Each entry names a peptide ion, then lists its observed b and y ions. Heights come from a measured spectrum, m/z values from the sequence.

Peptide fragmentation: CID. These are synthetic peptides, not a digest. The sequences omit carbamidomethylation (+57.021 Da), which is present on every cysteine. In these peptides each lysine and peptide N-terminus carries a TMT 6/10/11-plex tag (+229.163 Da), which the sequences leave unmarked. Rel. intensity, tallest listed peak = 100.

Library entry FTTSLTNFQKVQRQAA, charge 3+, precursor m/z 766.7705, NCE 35
377.239 18 b1
445.252 15 y4
478.286 12 b2
515.322 8 y7^2+
573.310 18 y5
579.334 22 b3
652.885 12 y9^2+
666.366 30 b4
672.379 27 y6
709.907 12 y10^2+
779.450 20 b5
813.966 87 b10^2+
816.973 15 y12^2+
860.489 25 y13^2+
863.501 67 b11^2+
880.498 20 b6
911.013 23 y14^2+
927.530 33 b12^2+
961.536 100 y15^2+
994.541 25 b7
1005.580 13 b13^2+
1029.637 18 y7
1069.610 3 b14^2+
1141.609 12 b8
1157.695 12 y8
1269.668 7 b9
1304.764 5 y9
1418.807 3 y10
1519.854 5 y11

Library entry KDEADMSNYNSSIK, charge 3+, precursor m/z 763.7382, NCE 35
294.218 1 b1^2+
351.731 34 b2^2+
376.276 48 y1
389.237 1 y5^2+
416.252 13 b3^2+
451.771 6 b4^2+
470.769 5 y6^2+
489.360 19 y2
509.284 100 b5^2+
571.306 5 y8^2+
574.805 18 b6^2+
576.392 39 y3
587.428 6 b1
618.321 16 b7^2+
636.826 4 y9^2+
663.424 38 y4
675.342 79 b8^2+
694.340 4 y10^2+
702.455 16 b2
729.858 13 y11^2+
756.874 15 b9^2+
777.467 42 y5
794.380 16 y12^2+
813.895 39 b10^2+
831.498 6 b3
851.893 4 y13^2+
857.411 28 b11^2+
900.927 12 b12^2+
902.535 5 b4
940.530 19 y6
957.469 29 b13^2+
1017.562 8 b5
1054.573 9 y7
1141.605 8 y8
1148.602 5 b6
1235.634 1 b7
1272.646 20 y9
1349.677 2 b8
1387.672 2 y10
1458.710 4 y11
1587.752 5 y12

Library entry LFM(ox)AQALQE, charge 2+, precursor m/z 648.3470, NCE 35
276.119 28 y2
343.254 3 b1
389.203 12 y3
460.240 14 y4
490.323 6 b2
588.299 5 y5
637.358 6 b3
659.336 4 y6
708.395 8 b4
806.371 3 y7
836.454 41 b5
907.491 79 b6
953.440 3 y8
1020.575 100 b7
1148.634 3 b8

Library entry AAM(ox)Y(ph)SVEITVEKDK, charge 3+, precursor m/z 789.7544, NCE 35
301.207 14 b1
372.244 14 b2
376.276 80 y1
489.305 18 y4^2+
491.303 12 y2
519.280 3 b3
589.363 31 y6^2+
710.427 23 y8^2+
762.310 58 b4
803.477 6 y10^2+
848.561 14 y3
849.342 6 b5
924.992 16 y11^2+
938.980 14 b12^2+
948.410 12 b6
977.603 20 y4
996.494 100 b13^2+
998.509 19 y12^2+
1034.028 16 y13^2+
1076.672 9 y5
1077.453 20 b7
1177.719 12 y6
1190.537 6 b8
1290.803 4 y7
1291.584 2 b9
1419.846 3 y8
1519.695 4 b11

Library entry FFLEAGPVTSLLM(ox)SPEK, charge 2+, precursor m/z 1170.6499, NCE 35
376.276 12 y1
377.239 12 b1
524.307 32 b2
602.371 52 y3
637.391 36 b3
689.403 40 y4
766.434 100 b4
836.439 20 y5
837.471 84 b5
894.492 72 b6
949.523 16 y6
991.545 4 b7
1062.607 20 y7
1090.613 36 b8
1149.639 12 y8
1191.661 16 b9
1250.686 32 y9
1278.693 12 b10
1391.777 20 b11
1446.807 40 y11
1503.829 60 y12
1504.861 48 b12
1574.866 36 y13
1651.897 16 b13
1703.909 16 y14
1738.929 12 b14
1816.993 8 y15
1964.061 8 y16
1965.024 8 b16